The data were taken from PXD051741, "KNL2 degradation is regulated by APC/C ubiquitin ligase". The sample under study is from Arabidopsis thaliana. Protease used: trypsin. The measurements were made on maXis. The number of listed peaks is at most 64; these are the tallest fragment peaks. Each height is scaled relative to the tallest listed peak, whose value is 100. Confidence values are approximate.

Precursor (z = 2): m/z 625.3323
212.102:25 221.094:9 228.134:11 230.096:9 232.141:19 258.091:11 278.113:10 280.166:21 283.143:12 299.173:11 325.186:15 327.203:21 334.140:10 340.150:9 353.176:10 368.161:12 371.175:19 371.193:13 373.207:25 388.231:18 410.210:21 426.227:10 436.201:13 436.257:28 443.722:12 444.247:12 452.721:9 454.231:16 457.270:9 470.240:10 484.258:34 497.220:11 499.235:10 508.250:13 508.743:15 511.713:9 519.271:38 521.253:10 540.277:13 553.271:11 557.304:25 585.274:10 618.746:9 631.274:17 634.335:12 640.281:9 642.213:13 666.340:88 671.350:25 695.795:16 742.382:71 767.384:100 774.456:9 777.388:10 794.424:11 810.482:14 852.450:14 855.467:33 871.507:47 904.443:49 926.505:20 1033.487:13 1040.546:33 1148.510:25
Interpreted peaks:
  871.507 y8
  436.257 y8++
  278.113 b3
  221.094 b2
  774.456 y7
Proposed peptide: GYGTPC[Carbamidomethyl]LLVAAK
Confidence in the match: good
Other possibilities: none in contention
Formula: C56H92N14O16S
Error: -2.9 ppm
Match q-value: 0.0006
Residues the ladder does not order: G1-Y2, C6-K12
Likely also present: GSPNIEMDEHTFMVNR, 3+, precursor 626.28. Ions: y3 388.231, y4 519.271, y5 666.340, y6 767.384, y7 904.443, y8 1033.487, y9 1148.510